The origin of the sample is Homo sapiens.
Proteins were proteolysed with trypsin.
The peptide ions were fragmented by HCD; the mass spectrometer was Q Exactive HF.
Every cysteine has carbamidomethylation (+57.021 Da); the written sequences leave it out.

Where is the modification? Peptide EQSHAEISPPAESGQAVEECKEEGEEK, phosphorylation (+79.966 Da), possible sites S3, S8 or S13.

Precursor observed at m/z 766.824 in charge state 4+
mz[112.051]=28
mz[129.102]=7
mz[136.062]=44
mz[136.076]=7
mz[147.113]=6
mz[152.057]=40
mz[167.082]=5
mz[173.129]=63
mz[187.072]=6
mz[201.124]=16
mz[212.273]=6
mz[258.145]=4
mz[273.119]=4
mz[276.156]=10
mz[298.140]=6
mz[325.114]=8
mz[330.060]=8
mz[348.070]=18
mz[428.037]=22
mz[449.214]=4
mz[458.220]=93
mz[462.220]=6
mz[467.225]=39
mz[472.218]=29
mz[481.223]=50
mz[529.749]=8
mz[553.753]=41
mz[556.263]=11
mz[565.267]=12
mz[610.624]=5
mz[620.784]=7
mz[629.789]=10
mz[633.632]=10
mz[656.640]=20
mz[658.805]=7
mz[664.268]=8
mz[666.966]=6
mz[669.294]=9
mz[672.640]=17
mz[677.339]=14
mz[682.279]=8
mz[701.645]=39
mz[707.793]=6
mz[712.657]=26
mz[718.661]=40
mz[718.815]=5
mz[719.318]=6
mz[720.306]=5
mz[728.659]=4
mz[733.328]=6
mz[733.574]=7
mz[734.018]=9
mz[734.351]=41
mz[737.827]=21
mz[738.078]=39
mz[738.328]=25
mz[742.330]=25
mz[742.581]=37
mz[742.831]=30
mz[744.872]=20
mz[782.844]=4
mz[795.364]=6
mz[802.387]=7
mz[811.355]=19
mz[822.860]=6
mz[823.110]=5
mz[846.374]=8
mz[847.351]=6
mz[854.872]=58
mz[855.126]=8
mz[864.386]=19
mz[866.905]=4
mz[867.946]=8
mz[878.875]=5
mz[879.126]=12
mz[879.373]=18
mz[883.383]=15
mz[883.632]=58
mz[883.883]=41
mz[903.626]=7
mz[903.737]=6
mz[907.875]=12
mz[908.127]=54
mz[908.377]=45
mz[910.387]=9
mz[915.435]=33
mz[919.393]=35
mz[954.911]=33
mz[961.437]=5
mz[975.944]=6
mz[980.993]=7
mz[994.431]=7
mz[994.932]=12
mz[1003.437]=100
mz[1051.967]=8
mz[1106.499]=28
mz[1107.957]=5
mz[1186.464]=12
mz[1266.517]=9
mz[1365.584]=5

The fragment evidence, b6+ at 682.279 and b7+ at 795.364, agrees with S8 but not with S3. Supporting ion data: y19+++ at 701.645, y15++ at 854.872 and y18++ at 1003.437. Fit: S8, not S13. It sits on S8: EQSHAEIS(ph)PPAESGQAVEECKEEGEEK.

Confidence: 98%
Interpreted peaks:
* 129.102 = y1-H2O+
* 147.113 = y1+
* 258.145 = y2-H2O+
* 273.119 = int(SGQ)
* 276.156 = y2+
* 298.140 = int(PAE)
* 462.220 = y4+
* 481.223 = b9-H3PO4++
* 529.749 = b10-H3PO4++
* 565.267 = b11-H3PO4++
* 629.789 = b12-H3PO4++
* 664.268 = b6-H2O+
* 669.294 = y18+++
* 682.279 = b6+
* 701.645 = y19+++
* 718.815 = y12++
* 719.318 = y12++ M+1
* 720.306 = y6+
* 742.330 = prec-H3PO4++++
* 742.581 = prec-H3PO4++++ M+1
* 742.831 = prec-H3PO4++++ M+2
* 782.844 = y13++
* 795.364 = b7+
* 811.355 = y14++
* 854.872 = y15++
* 864.386 = b8-H3PO4+
* 910.387 = y16-H2O++
* 919.393 = y16++
* 954.911 = y17++
* 961.437 = b9-H3PO4+
* 994.431 = y18-H2O++
* 994.932 = y18-NH3++
* 1003.437 = y18++
* 1051.967 = y19++
* 1266.517 = y10+
* 1365.584 = y11+